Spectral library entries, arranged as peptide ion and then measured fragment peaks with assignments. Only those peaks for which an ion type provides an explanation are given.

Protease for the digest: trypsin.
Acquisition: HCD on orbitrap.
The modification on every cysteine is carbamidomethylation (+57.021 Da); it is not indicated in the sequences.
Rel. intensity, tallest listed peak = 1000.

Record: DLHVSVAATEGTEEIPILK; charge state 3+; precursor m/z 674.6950
(129.10;370) "y1-H2O"
(130.09;238) "y1-NH3"
(147.11;629) "y1"
(187.14;212) "y3 2+"
(201.12;242) "a2"
(260.20;424) "y2"
(366.18;188) "b3"
(470.34;1000) "y4"
(552.28;217) "b5"
(633.33;228) "b6-H2O"
(651.35;308) "b6"
(712.47;299) "y6"
(722.38;607) "b7"
(793.42;346) "b8"
(841.49;359) "y7"
(876.45;359) "b9-H2O"
(894.46;200) "b9"
(999.58;357) "y9"
Confidence: confident

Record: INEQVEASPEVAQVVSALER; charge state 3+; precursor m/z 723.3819
(175.12;118) "y1"
(211.11;78) "b2-NH3"
(228.14;170) "b2"
(326.17;143) "int. PEV"
(357.18;92) "b3"
(397.21;75) "int. PEVA"
(417.24;68) "y3"
(485.24;117) "b4"
(488.28;220) "y4"
(575.32;395) "y5"
(584.30;228) "b5"
(649.36;97) "y12 2+"
(674.38;1000) "y6"
(773.46;430) "y7"
(784.40;129) "b7"
(853.42;83) "b8-H2O"
(854.39;103) "b8-NH3"
(871.43;132) "b8"
(901.51;418) "y8"
(972.54;346) "y9"
(1097.50;257) "b10"
(1267.60;96) "b12"
Confidence: confident

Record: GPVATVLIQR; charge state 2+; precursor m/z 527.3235
(127.09;466) "a2"
(155.08;791) "b2"
(173.13;95) "int. TV-CO"
(175.12;204) "y1"
(201.12;139) "int. TV"
(226.16;229) "a3"
(254.15;349) "b3"
(416.26;107) "y3"
(529.35;224) "y4"
(628.42;239) "y5"
(729.46;665) "y6"
(800.50;1000) "y7"
(899.57;298) "y8"
Confidence: confident

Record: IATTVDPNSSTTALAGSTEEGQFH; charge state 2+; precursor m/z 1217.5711
(156.08;166) "y1"
(303.15;184) "y2"
(369.21;363) "b4-H2O"
(373.21;196) "int. ATTV"
(417.20;245) "int. TTVD"
(468.28;253) "b5-H2O"
(488.23;276) "y4"
(583.31;181) "b6-H2O"
(601.32;316) "b6"
(934.39;160) "y8"
(991.40;897) "y9"
(1062.46;765) "y10"
(1175.54;473) "y11"
(1246.58;194) "y12"
(1347.61;252) "y13"
(1448.67;271) "y14"
(1622.74;183) "y16"
(1833.82;1000) "y18"
(1948.87;377) "y19"
Confidence: confident